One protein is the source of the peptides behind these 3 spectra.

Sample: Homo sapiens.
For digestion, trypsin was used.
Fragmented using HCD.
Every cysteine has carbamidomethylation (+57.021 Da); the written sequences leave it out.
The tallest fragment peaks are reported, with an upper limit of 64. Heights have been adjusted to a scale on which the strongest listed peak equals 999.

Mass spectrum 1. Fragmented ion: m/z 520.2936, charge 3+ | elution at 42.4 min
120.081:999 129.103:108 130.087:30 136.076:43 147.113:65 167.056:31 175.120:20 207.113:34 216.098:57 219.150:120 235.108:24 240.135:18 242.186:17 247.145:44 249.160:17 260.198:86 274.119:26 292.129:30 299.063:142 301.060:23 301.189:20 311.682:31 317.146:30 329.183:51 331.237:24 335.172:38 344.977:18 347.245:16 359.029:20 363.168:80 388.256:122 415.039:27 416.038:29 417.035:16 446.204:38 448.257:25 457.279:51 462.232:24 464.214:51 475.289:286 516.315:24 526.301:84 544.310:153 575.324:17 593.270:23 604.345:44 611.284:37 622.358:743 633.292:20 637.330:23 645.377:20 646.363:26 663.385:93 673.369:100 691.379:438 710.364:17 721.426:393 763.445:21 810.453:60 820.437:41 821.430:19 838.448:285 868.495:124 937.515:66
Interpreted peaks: 147.113 = y1 +K, 260.198 = y2 +L, 331.237 = y3 +A, 388.256 = y4 +G, 475.289 = y5 +S, 622.358 = y6 +F, 311.682 = y6^2, 721.426 = y7 +V, 868.495 = y8 +F, 457.279 = b5, 544.310 = b6 +S, 691.379 = b7 +F, 838.448 = b8 +F, 937.515 = b9 +V, 129.103 = y1-H2O, 130.087 = y1-NH3, 242.186 = y2-H2O, 604.345 = y6-H2O, 526.301 = b6-H2O, 673.369 = b7-H2O, 820.437 = b8-H2O, 516.315 = a6, 663.385 = a7, 810.453 = a8, 207.113 = SF-CO internal, 216.098 = GAS internal, 219.150 = FV-CO internal, 235.108 = SF internal, 247.145 = FV internal, 274.119 = FSG-H2O internal, 292.129 = FSG internal, 317.146 = TGAS internal, 329.183 = VTGA internal, 363.168 = GASF internal, 120.081 = F immonium
Interpretation: KVTGASFFVFSGALK, 0.99

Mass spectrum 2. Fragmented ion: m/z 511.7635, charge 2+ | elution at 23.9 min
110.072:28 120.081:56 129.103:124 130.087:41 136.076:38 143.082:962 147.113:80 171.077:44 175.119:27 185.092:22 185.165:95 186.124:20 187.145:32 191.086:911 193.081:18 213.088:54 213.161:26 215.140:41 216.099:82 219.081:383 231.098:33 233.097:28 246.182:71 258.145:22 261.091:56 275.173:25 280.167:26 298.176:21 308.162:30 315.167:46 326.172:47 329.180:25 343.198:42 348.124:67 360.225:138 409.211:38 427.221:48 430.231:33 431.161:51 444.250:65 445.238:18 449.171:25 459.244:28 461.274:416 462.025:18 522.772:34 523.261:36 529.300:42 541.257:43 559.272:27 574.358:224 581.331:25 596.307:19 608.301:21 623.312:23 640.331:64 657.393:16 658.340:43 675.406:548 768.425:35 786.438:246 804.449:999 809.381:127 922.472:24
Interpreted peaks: 147.113 = y1 +K, 246.182 = y2 +V, 360.225 = y3 +N, 461.274 = y4 +T, 574.358 = y5 +I, 675.406 = y6 +T, 804.449 = y7 +E, 219.081 = b2 +SM, 348.124 = b3 +E, 449.171 = b4 +T, 129.103 = y1-H2O, 130.087 = y1-NH3, 343.198 = y3-NH3, 444.250 = y4-NH3, 657.393 = y6-H2O, 786.438 = y7-H2O, 459.244 = y8-H2O^2, 431.161 = b4-H2O, 191.086 = a2, 187.145 = TI-CO internal, 213.088 = ET-H2O internal, 215.140 = TI internal, 216.099 = TN internal, 231.098 = ET internal, 233.097 = ME-CO internal, 261.091 = ME internal, 315.167 = TNV internal, 430.231 = TITN internal
Interpretation: SMETITNVK, 0.99

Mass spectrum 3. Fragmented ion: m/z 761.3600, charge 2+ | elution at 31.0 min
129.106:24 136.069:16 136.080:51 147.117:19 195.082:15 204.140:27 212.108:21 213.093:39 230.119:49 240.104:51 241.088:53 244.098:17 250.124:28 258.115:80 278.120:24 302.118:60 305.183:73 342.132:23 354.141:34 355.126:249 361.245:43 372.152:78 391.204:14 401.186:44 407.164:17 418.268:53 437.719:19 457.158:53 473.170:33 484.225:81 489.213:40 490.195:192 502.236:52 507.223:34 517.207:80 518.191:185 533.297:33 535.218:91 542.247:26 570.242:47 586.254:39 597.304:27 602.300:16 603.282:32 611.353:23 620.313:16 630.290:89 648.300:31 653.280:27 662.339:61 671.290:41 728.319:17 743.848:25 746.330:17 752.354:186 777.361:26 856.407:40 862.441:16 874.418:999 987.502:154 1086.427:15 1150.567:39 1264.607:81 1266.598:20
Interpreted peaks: 305.183 = y3 +TGK, 418.268 = y4 +L, 533.297 = y5 +D, 662.339 = y6 +E, 777.361 = y7 +D, 874.418 = y8 +P, 987.502 = y9 +I, 1150.567 = y10 +Y, 1264.607 = y11 +N, 372.152 = b3 +QEN, 535.218 = b4 +Y, 648.300 = b5 +I, 856.407 = y8-H2O, 354.141 = b3-H2O, 355.126 = b3-NH3, 517.207 = b4-H2O, 518.191 = b4-NH3, 630.290 = b5-H2O, 507.223 = a4, 752.354 = prec-H2O^2, 342.132 = PDE internal, 457.158 = PDED internal, 570.242 = PDEDL internal, 671.290 = PDEDLT internal
Interpretation: QENYIPDEDLTGK, 0.99

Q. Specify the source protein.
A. Zinc finger FYVE domain-containing protein 9 (ZFYVE9, O95405).

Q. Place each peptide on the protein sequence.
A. QENYIPDEDLTGK (284-296), KVTGASFFVFSGALK (1196-1210), SMETITNVK (1287-1295).

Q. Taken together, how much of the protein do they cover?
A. Covered: 37 of 1425 residues = 3%.